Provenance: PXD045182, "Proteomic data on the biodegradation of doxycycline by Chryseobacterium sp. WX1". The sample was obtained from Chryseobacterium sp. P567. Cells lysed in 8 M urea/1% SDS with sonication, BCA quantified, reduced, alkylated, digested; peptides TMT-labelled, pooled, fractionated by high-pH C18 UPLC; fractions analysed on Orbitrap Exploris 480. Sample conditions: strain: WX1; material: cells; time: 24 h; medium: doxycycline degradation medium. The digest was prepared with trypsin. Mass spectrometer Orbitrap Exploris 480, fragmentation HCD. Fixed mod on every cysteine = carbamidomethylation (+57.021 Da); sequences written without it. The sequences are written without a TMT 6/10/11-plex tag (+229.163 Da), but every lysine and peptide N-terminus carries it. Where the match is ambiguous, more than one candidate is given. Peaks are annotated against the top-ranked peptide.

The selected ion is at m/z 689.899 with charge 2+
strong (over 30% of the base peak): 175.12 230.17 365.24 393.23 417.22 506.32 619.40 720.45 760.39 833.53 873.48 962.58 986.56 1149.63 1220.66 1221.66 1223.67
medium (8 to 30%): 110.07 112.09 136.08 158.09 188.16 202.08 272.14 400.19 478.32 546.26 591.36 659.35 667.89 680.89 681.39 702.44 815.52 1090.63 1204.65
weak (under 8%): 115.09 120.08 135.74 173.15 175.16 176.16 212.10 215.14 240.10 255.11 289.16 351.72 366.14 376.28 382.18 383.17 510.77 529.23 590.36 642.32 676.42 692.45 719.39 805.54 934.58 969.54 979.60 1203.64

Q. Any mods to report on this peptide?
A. None.

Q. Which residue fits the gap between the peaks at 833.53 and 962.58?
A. A difference of 129.05 is observed; it matches glutamate (E), residue mass 129.04.

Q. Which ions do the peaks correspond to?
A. 175.12 [y1 +R], 289.16 [y2 +N], 417.22 [y3 +Q], 546.26 [y4 +E], 659.35 [y5 +L], 760.39 [y6 +T], 873.48 [y7 +L], 986.56 [y8 +L], 393.23 [b1 +Y], 506.32 [b2 +L], 619.40 [b3 +L], 720.45 [b4 +T], 833.53 [b5 +L], 962.58 [b6 +E], 1090.63 [b7 +Q], 158.09 [y1-NH3], 272.14 [y2-NH3], 400.19 [y3-NH3], 529.23 [y4-NH3], 642.32 [y5-NH3], 969.54 [y8-NH3], 702.44 [b4-H2O], 815.52 [b5-H2O], 365.24 [a1], 478.32 [a2], 692.45 [a4], 805.54 [a5], 934.58 [a6], 680.89 [precursor-H2O++], 681.39 [precursor-NH3++], 215.14 [int(LT)], 112.09 [immonium R-NH3], 136.08 [immonium Y], 230.17 [whole tag]

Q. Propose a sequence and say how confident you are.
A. YLLTLEQNR (99%)

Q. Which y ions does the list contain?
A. y1, y2, y3, y4, y5, y6, y7 and y8.

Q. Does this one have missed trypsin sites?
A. Count: 0.